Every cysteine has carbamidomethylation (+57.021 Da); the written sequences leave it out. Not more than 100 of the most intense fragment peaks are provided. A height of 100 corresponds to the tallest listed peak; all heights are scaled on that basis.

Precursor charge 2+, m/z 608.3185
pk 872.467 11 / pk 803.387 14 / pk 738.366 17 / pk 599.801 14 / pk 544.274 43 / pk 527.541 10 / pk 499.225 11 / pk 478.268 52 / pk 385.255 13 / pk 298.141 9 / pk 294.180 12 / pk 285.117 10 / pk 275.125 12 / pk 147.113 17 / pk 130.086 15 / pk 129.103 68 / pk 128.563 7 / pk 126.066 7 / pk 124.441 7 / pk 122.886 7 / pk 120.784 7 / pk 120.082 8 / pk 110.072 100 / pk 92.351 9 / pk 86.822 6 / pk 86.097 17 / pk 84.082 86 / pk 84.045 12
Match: KGNIGHMPSFK 99%
Modifications: none
Formula: C54H86N16O14S
Theoretical neutral mass: 1214.6230 Da
Matched intensity: 77%
Bond coverage: 5 of 10
Residues the ladder does not order: G2-I4, G5-M7, P8-S9
Matched peaks: {"84.082": "imm K-NH3", "86.097": "imm L/I", "110.072": "imm H", "120.082": "imm F", "129.103": "y1-H2O", "130.086": "y1-NH3", "147.113": "y1", "294.180": "y2", "478.268": "y4", "544.274": "y10 2+", "599.801": "prec-NH3 2+", "738.366": "b7", "803.387": "y7"}

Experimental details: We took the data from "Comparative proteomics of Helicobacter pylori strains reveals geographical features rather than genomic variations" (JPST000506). Conditions of this sample: organism: Helicobacter pylori. The peptides result from digestion with trypsin.